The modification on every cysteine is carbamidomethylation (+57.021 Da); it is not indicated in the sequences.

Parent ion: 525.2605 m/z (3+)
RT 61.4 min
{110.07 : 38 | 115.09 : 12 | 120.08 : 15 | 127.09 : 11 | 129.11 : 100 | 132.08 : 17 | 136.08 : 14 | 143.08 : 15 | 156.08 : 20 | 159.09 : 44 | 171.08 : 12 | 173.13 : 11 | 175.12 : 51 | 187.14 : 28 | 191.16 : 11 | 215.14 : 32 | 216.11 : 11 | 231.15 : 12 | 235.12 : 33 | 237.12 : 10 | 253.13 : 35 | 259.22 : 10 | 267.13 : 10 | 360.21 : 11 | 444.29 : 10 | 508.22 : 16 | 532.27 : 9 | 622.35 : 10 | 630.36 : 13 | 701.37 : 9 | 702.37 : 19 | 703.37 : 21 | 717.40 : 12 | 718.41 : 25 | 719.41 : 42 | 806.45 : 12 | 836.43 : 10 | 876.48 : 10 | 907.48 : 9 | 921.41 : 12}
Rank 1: ITLSTHECAGLSER
Confidence: tentative, 40%
Peak labels:
175.12 → y1+ +R
921.41 → y8+
215.14 → b2+ +IT
187.14 → a2+
110.07 → H immonium

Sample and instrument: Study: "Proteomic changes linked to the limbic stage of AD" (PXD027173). The material is from Homo sapiens. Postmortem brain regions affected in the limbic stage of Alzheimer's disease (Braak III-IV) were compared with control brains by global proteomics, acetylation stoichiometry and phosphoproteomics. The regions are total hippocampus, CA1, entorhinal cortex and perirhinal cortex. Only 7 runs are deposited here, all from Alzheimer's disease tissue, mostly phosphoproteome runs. The sample: material: brain tissue, entorhinal cortex; clinical group: Alzheimer's disease (Braak stage III-IV); extract: NAS-d3 chemical acetylation, unenriched peptides (global proteome and acetylome). The enzyme used for digestion was trypsin. The instrument in this experiment was Q Exactive HF; ions were fragmented by HCD.